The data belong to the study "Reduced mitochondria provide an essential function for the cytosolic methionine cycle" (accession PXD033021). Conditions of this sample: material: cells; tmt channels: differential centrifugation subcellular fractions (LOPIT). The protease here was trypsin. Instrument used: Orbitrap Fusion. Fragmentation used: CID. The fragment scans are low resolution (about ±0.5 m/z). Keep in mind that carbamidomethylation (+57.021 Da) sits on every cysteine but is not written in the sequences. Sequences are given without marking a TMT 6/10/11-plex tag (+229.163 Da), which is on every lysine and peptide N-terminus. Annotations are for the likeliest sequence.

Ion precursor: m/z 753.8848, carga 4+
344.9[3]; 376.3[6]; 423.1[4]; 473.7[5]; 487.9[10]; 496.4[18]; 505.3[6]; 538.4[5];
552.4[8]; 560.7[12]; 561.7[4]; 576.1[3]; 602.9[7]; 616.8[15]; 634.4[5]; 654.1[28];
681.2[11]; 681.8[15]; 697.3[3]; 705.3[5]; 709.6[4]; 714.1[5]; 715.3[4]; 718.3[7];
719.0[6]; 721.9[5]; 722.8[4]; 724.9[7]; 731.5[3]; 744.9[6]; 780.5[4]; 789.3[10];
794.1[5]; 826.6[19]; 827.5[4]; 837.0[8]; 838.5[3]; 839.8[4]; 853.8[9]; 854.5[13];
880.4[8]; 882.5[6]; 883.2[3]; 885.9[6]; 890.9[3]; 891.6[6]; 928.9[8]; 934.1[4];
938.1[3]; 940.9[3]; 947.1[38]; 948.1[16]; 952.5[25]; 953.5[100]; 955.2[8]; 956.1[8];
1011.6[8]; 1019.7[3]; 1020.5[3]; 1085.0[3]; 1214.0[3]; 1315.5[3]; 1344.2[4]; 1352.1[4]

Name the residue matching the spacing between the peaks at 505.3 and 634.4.
The residue matching the gap of 129.1 is glutamate (E), residue mass 129.0.

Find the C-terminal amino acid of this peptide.
K, that is, lysine.

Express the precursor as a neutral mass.
3011.510 Da = 4 × (m/z − 1.00728).

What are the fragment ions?
* 947.1 = b12++
* 654.1 = y7++
* 826.6 = y10++
* 496.4 = y4++
* 681.8 = b7++
* 616.8 = b6++
* 560.7 = y5++
* 789.3 = b9++
* 487.9 = b4++
* 853.8 = b10++
* 955.2 = y12++
* 837.0 = b15+++
* 552.4 = b5++
* 1011.6 = b13++
* 718.3 = y8++
* 724.9 = b8++
* 505.3 = y2
* 376.3 = y1
* 634.4 = y3
* 890.9 = y11++

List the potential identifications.
KEEEEEESEEGEEKEEK
Estimated confidence: near certain, 99%
Runners-up: none